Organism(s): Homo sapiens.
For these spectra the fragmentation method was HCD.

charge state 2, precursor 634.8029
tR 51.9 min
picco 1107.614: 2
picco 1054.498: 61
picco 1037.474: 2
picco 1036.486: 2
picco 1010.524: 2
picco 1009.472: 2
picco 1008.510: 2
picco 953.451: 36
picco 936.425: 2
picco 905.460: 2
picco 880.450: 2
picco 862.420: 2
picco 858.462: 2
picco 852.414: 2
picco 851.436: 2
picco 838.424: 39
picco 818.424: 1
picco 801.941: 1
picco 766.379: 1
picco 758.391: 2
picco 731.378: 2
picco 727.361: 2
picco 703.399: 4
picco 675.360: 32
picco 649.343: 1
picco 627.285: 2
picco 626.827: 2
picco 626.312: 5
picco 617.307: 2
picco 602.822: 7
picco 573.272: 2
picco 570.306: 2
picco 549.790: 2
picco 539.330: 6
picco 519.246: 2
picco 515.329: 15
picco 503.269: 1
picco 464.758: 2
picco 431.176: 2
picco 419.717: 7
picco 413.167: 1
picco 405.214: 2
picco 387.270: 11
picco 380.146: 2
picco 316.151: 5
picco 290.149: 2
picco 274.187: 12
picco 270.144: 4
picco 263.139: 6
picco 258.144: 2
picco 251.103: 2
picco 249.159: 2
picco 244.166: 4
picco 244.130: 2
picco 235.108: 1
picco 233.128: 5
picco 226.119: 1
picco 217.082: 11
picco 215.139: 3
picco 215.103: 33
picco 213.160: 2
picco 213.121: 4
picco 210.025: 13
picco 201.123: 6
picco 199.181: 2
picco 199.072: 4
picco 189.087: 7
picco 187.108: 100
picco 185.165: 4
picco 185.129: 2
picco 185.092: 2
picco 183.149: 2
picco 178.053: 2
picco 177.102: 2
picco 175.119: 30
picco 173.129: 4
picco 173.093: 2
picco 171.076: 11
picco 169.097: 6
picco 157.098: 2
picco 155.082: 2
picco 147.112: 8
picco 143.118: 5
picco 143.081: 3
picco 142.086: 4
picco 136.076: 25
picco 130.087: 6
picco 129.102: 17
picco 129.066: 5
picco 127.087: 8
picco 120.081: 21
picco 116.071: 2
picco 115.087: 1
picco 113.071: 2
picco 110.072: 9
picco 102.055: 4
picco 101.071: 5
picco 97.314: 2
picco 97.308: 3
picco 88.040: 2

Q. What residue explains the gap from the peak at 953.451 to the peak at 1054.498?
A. The spacing comes out at 101.047. That corresponds to threonine (T), residue mass 101.048.

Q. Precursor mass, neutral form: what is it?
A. Using (m/z − 1.00728) × 2, the mass is 1267.591 Da.

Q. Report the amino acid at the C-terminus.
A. The residue is arginine (R).

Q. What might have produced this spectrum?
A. {"N(deam)VTDYC(cam)QLVR": "confident, 99%"}

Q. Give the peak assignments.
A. 187.108 a2; 1054.498 y8; 838.424 y6; 953.451 y7; 215.103 b2; 675.360 y5; 175.119 y1; 136.076 imm(Y); 515.329 y4; 274.187 y2; 217.082 internal-TD; 387.270 y3; 189.087 internal-TD-CO; 419.717 y6(2+); 201.123 internal-VT; 101.071 imm(Q); 316.151 b3; 199.072 internal-TD-H2O; 185.165 internal-LV-CO; 173.129 internal-VT-CO; 1037.474 y8-NH3; 431.176 b4; 936.425 y7-NH3; 88.040 a1; 1036.486 y8-H2O; 213.160 internal-LV; 380.146 internal-TDY; 413.167 b4-H2O

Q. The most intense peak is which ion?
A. Ion a2 is the peak at m/z 187.108: the first 2 residues (NV), charge 1+, minus CO.

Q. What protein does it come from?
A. Fibrillin-1 (FBN1, P35555), residues 448 to 457.

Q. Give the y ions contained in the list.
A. y1, y2, y3, y4, y5, y6, y7 and y8.

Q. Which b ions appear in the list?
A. b2, b3 and b4.